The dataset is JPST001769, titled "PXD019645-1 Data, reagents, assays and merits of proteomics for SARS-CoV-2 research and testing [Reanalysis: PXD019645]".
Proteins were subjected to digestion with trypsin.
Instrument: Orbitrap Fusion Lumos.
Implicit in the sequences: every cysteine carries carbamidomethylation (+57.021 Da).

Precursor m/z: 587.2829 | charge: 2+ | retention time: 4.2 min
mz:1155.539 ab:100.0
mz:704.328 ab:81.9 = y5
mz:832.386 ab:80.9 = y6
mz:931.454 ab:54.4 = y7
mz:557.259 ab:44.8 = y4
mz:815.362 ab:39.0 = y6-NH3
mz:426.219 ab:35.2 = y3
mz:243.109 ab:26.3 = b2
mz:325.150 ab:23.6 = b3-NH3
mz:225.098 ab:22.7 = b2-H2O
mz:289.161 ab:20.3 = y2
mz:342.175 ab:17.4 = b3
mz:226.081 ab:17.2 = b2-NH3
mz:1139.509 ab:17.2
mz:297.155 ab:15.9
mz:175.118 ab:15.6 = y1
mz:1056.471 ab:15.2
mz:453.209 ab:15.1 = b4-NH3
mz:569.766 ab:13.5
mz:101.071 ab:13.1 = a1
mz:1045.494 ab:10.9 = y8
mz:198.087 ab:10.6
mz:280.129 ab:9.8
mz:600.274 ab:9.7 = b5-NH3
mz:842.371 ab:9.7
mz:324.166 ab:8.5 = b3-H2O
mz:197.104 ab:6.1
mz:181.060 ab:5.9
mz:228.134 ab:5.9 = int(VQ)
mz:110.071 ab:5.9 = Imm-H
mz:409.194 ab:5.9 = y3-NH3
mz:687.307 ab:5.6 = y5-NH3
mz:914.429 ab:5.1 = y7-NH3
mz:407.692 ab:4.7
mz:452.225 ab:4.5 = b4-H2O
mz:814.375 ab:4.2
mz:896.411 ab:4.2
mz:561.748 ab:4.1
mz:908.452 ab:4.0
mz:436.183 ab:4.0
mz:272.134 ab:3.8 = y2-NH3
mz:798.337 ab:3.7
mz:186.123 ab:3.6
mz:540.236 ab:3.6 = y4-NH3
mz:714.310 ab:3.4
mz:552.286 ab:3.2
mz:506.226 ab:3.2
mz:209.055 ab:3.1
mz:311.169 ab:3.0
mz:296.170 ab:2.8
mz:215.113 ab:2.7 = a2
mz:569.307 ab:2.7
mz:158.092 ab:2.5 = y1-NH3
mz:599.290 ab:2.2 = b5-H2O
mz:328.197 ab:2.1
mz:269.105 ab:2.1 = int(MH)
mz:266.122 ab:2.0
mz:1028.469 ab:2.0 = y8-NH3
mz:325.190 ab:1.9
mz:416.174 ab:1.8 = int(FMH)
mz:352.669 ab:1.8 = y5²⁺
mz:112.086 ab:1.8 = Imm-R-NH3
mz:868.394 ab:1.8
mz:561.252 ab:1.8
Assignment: QNVQFMHNR (0.99)
Matched intensity: 69%; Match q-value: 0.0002; Precursor neutral mass: 1172.551 Da; Stretches of unproven order: none